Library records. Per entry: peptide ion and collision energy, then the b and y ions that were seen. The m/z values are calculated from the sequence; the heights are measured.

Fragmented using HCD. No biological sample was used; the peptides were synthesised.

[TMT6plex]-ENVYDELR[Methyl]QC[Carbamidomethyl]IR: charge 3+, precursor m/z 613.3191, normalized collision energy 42
473.256;999 = b2
175.119;849 = y1
572.324;809 = b3
494.771;769 = y7^2+
430.250;639 = y6^2+
850.414;619 = b5
576.292;400 = y4
359.213;310 = b1
979.457;250 = b6
448.234;200 = y3
288.203;150 = y2
735.387;150 = b4
740.372;140 = y11^2+
832.419;140 = b11^2+
552.285;60 = y8^2+
633.817;50 = y9^2+

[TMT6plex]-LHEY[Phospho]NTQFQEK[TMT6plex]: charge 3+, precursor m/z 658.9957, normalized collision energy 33
505.318;999 = y2
633.377;999 = y3
376.276;959 = y1
780.445;929 = y4
483.718;679 = b5^2+
534.242;619 = b6^2+
598.271;450 = b7^2+
426.696;370 = b4^2+
609.356;250 = b3
966.428;200 = b5
671.805;160 = b8^2+
343.254;150 = b1
480.313;150 = b2
1067.476;110 = b6
908.504;90 = y5
1195.535;90 = b7
852.385;70 = b4
305.182;60 = b3^2+
317.192;60 = y3^2+
390.726;50 = y4^2+

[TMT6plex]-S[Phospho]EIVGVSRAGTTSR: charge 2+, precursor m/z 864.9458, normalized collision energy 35
175.119;999 = y1
602.344;739 = y12^2+
592.305;450 = y6
666.865;390 = y13^2+
835.438;340 = y8
521.268;250 = y5
262.151;230 = y2
991.528;180 = y10
545.802;170 = y11^2+
934.506;160 = y9
397.169;150 = b1
1203.680;120 = y12
363.199;90 = y3
526.211;90 = b2
639.295;90 = b3
1090.596;90 = y11
496.268;80 = y10^2+
748.406;80 = y7
1366.693;70 = b11
464.246;60 = y4

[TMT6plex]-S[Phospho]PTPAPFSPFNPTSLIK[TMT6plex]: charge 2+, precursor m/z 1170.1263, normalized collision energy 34
397.169;999 = b1
376.276;669 = y1
887.576;579 = y6
763.359;529 = b5
1245.740;290 = y9
489.360;270 = y2
872.995;220 = y14^2+
689.476;170 = y4
1576.894;170 = y12
602.444;150 = y3
788.950;140 = y12^2+
1001.619;130 = y7
1332.772;120 = y10
1007.480;110 = b7
972.046;90 = y16^2+
595.269;70 = b3
1744.984;60 = y14
1094.512;40 = b8
1452.676;40 = b11
623.374;30 = y9^2+
666.890;20 = y10^2+
790.524;20 = y5
923.519;20 = y15^2+
1338.633;20 = b10
1647.931;20 = y13
1943.084;20 = y16

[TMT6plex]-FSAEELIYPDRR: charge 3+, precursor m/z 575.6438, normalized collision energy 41
793.393;999 = b5
166.114;919 = y2^2+
175.119;869 = y1
664.350;669 = b4
331.220;360 = y2
906.477;360 = b6
535.308;350 = b3
464.271;220 = b2
272.154;190 = y4^2+
353.685;180 = y5^2+
543.300;160 = y4
377.239;150 = b1
466.769;90 = y7^2+
706.363;90 = y5
1019.561;90 = b7
531.291;50 = y8^2+
410.227;40 = y6^2+
674.846;40 = y11^2+
819.447;30 = y6
223.627;20 = y3^2+
775.906;20 = b11^2+
595.812;10 = y9^2+
631.330;10 = y10^2+
1182.624;10 = b8
1394.704;10 = b10

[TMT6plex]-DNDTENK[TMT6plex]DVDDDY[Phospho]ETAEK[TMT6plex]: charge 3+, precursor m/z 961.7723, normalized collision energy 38
695.846;999 = b8^2+
574.267;839 = b3
376.276;749 = y1
802.894;579 = b10^2+
860.407;509 = b11^2+
917.921;500 = b12^2+
345.197;460 = b1
918.400;360 = b6
505.318;300 = y2
576.355;260 = y3
677.403;240 = y4
804.357;240 = b5
1049.475;180 = y6
1164.502;180 = y7
1279.529;180 = y8
638.333;120 = b7^2+
1493.625;120 = y10
745.380;110 = b9^2+
1155.525;110 = y15^2+
459.240;100 = b2
806.446;90 = y5
675.315;80 = b4
1390.685;60 = b8

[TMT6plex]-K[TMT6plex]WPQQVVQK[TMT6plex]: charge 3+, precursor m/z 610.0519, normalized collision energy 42
563.842;999 = b5^2+
376.276;709 = y1
499.813;689 = b4^2+
504.334;689 = y2
603.403;689 = y3
387.257;569 = b2^2+
294.218;490 = b1^2+
587.428;490 = b1
613.377;270 = b6^2+
702.471;260 = y4
773.507;170 = b2
1055.641;160 = y7
830.530;110 = y5
662.911;90 = b7^2+
435.784;70 = b3^2+
998.619;70 = b4
1126.677;40 = b5
958.588;30 = y6
1241.720;30 = y8
726.940;20 = b8^2+
1225.746;20 = b6
528.324;10 = y7^2+